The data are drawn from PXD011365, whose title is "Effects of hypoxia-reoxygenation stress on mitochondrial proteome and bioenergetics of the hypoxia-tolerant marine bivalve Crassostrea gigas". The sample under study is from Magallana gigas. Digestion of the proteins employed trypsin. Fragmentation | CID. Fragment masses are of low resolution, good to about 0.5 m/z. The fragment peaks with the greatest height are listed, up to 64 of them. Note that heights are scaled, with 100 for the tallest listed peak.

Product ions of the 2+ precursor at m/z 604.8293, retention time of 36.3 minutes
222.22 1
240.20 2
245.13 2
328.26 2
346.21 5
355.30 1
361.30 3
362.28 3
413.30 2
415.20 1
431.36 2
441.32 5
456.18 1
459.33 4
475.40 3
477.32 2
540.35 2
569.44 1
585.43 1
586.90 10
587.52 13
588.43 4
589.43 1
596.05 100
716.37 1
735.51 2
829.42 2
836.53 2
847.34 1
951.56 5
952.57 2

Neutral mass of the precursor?
1207.644 Da; that is (m/z − 1.00728) times 2.

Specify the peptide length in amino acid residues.
It contains 10 residues.

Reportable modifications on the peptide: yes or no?
No.

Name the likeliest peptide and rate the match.
EKDTFLINTK (99%)

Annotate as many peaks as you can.
240.20 b2-H2O, 362.28 y3, 475.40 y4, 540.35 y9++, 596.05 precursor-H2O++, 716.37 b6-H2O, 829.42 b7-H2O, 836.53 y7, 951.56 y8, 952.57 y8 isotope

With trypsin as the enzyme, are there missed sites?
The enzyme failed to cut after K2, giving a count of 1.

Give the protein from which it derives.
Alpha-N-acetylglucosaminidase (CGI_10021969, K1QMS4), residues 74 to 83; the same sequence is also encoded elsewhere (other genes: 5).

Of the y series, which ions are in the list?
y3, y4, y7, y8 and y9.